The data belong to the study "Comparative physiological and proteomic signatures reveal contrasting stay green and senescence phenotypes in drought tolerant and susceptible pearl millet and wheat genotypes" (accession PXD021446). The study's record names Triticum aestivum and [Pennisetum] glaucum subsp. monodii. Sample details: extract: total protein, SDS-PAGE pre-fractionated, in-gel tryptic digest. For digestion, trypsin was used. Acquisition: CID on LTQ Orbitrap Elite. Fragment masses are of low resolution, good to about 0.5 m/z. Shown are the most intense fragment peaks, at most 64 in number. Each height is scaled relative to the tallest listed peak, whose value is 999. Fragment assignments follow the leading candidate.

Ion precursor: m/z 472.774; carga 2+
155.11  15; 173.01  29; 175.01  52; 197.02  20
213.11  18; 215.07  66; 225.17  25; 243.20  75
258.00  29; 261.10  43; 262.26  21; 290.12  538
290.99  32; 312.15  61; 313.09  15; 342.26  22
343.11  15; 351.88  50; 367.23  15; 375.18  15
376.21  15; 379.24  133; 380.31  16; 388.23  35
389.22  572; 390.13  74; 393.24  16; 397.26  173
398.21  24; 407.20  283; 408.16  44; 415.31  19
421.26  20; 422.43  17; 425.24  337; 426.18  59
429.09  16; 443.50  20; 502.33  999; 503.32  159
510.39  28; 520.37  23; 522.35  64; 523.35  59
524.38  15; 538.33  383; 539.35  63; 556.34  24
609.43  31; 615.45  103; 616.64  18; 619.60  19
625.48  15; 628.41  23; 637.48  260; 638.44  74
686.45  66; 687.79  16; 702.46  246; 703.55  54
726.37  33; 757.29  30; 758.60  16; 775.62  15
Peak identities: y1 +R 175.01, y2 +D 290.12, y3 +V 389.22, y4 +L 502.33, y5 +I 615.45, y6 +S 702.46, y6++ 351.88, b2 +EL 243.20, b5 +SIL 556.34, b2-H2O 225.17, b3-H2O 312.15, b4-H2O 425.24, b5-H2O 538.33, b6-H2O 637.48, a2 215.07, y3 isotope 390.13, b4-H2O isotope 426.18, y4 isotope 503.32, b5-H2O isotope 539.35, y5 isotope 616.64, b6-H2O isotope 638.44, y6 isotope 703.55
Candidate: ELSILVDR (0.99)
Modifications: none
Chemical formula: C41H73N11O14
Matched intensity: 73%
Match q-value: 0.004
Observed mass: 943.533 Da
Residues the ladder does not order: E1-L2